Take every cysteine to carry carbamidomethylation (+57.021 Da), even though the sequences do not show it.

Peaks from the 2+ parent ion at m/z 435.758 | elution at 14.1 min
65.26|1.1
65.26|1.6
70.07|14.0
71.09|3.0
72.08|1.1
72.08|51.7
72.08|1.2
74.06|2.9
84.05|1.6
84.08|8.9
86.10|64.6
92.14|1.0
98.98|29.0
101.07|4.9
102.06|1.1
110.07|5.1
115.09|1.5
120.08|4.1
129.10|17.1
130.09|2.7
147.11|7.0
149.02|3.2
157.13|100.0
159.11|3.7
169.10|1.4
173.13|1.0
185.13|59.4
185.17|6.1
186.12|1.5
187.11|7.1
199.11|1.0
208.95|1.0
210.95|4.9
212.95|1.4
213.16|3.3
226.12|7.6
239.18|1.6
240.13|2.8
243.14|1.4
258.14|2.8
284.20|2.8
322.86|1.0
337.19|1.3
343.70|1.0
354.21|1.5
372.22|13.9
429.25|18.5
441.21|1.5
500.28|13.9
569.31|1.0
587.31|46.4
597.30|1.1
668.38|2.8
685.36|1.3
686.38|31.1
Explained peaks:
157.13,a2
86.10,imm(L/I)
185.13,b2
72.08,imm(V)
587.31,y6
686.38,y7
429.25,y4
129.10,y1-H2O
70.07,imm(P)
500.28,y5
372.22,y3
84.08,imm(K-NH3)
226.12,int. PQ
187.11,int. VS
147.11,y1
185.17,int. LV-CO
101.07,imm(Q)
159.11,int. VS-CO
213.16,int. LV
284.20,b3
258.14,y2-NH3
668.38,y7-H2O
130.09,y1-NH3
84.05,imm(Q-NH3)
354.21,y3-H2O
169.10,int. VS-H2O
569.31,y6-H2O
343.70,y7 2+
Proposed peptide: ALVSAGPQK - almost certain, 99%
Share of listed intensity explained: 86%; Bond coverage: 6 of 8; Protein's organism: Roseburia intestinalis; Precursor neutral mass: 869.501 Da; Order not shown by the fragments: A1-L2, P7-Q8

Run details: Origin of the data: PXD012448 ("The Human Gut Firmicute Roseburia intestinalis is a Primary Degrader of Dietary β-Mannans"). Taxon: Roseburia intestinalis L1-82. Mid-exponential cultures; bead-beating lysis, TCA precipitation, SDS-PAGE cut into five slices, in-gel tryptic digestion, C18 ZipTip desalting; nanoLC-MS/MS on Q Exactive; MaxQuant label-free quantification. Experimental condition: strain: L1-82; genome: PRJNA30005; medium: YCFA with 0.5% acetylated galactoglucomannan; time: mid-exponential phase. The protein sample was treated with trypsin for digestion. Mass spectrometer: Q Exactive. Fragmentation method: HCD.